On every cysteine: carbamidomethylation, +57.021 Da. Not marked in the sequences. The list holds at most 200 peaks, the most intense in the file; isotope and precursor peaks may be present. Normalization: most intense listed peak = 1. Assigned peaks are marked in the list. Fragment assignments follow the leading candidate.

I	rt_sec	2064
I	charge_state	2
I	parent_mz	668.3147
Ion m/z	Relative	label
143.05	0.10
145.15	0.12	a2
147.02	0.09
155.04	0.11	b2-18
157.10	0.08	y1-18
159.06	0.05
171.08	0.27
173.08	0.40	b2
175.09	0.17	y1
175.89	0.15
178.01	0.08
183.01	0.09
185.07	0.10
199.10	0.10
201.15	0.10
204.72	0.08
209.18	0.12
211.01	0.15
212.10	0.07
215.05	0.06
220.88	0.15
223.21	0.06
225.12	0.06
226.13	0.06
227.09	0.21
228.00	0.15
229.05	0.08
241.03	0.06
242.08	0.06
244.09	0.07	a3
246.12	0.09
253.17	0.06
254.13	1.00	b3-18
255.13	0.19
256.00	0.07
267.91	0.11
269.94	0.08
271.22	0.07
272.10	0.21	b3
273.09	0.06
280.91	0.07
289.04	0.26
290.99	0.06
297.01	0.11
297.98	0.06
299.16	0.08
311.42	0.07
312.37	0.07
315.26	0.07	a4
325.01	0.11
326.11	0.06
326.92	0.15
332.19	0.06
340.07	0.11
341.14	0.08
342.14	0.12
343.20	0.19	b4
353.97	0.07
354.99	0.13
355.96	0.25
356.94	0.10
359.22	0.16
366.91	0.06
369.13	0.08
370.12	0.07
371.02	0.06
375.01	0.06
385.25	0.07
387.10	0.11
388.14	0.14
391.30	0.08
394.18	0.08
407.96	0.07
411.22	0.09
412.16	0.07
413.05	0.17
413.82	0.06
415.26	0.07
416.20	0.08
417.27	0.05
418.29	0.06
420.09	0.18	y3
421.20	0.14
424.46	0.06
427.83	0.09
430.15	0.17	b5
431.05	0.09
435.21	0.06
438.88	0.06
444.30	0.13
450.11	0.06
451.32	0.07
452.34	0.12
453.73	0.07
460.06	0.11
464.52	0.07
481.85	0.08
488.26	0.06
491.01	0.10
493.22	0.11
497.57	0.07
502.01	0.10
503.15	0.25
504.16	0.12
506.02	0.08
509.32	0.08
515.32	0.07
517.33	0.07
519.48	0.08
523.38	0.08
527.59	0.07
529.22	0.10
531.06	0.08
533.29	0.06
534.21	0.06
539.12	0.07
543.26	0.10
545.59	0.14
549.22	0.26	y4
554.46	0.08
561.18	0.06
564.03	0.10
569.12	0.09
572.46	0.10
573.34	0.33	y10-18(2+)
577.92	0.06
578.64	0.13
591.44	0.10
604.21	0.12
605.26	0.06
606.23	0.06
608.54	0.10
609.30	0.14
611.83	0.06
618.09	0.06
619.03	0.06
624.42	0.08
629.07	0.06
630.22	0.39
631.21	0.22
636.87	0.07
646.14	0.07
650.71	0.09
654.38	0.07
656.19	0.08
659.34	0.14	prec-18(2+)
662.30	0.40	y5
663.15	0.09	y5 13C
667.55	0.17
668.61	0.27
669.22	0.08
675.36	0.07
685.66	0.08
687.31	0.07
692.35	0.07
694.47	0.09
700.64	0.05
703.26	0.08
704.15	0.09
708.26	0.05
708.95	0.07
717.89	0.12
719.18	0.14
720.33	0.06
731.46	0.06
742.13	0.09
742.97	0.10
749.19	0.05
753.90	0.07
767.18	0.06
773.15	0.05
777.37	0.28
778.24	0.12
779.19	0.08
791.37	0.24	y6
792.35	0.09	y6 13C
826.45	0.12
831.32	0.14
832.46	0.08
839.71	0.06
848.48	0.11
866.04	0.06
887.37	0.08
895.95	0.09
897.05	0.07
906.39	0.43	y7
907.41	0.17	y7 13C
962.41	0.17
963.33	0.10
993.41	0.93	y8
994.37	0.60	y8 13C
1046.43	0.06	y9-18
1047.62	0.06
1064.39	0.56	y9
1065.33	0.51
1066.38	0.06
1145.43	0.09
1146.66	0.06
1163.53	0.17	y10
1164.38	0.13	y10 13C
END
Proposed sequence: ATVASDQ[+0.9840]IEMNR 98%
PTMs: deamidation on Q7 | Molecular formula: C53H90N16O22S | Theoretical neutral mass: 1334.6136 Da | Bond coverage: 9 of 11 | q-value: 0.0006 | Source protein: Cytospin-A (SPECC1L, Q69YQ0) | Residues: 567-578 | Measured neutral mass: 1334.615 Da | Order taken from the database: A1-T2, M10-N11

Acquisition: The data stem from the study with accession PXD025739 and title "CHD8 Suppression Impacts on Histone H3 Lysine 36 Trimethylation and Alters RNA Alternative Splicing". Sample origin: Homo sapiens. Nuclear fraction immunoprecipitation of CHD8 with Protein A-Sepharose; short SDS-PAGE, whole-lane in-gel trypsin digestion, C18 stage-tip desalting; Easy-nLC 1200, 25 cm C18 column, 85 min gradient; Orbitrap Fusion DDA with HCD, ion-trap MS/MS. The digestion used trypsin. The measurements used Orbitrap Fusion as the mass spectrometer and HCD for fragmentation. Expect fragment mass errors of up to 0.5 m/z.